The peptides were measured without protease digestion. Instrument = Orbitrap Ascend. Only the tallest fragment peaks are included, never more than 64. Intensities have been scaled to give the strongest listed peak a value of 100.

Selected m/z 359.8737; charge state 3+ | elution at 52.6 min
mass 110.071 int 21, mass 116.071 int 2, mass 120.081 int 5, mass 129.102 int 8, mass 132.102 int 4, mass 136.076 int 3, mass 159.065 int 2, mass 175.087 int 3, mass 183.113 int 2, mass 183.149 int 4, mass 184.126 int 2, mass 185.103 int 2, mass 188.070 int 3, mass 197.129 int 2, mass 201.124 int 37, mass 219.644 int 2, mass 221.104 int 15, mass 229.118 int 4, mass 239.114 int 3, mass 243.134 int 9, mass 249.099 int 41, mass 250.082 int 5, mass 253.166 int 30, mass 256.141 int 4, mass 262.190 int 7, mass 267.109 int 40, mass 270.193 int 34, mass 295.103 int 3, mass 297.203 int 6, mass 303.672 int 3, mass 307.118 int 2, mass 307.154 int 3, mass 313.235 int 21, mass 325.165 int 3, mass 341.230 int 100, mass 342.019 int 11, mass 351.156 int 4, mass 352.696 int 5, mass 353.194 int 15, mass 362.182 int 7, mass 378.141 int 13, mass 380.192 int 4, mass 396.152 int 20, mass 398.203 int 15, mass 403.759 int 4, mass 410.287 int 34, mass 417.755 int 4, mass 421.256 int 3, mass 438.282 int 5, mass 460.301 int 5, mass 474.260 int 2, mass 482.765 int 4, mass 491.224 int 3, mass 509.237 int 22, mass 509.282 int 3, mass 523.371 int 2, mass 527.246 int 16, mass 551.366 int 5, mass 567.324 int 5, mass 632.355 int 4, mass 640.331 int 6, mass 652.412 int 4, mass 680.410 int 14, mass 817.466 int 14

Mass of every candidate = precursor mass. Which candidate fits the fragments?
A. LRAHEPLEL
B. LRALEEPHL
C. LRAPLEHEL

C, peptide LRAPLEHEL.

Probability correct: 0.99
Assigned peaks: 110.071 H immonium, 132.102 y1, 219.644 b4^2+, 239.114 EH-CO internal, 243.134 y2-H2O, 249.099 EH-H2O internal, 253.166 b2-NH3, 267.109 EH internal, 270.193 b2, 313.235 a3, 341.230 b3, 378.141 EHE-H2O internal, 380.192 y3-H2O, 396.152 EHE internal, 398.203 y3, 410.287 a4, 421.256 b4-NH3, 438.282 b4, 482.765 y8^2+, 509.237 y4-H2O, 523.371 a5, 527.246 y4, 551.366 b5, 640.331 y5, 652.412 a6, 680.410 b6, 817.466 b7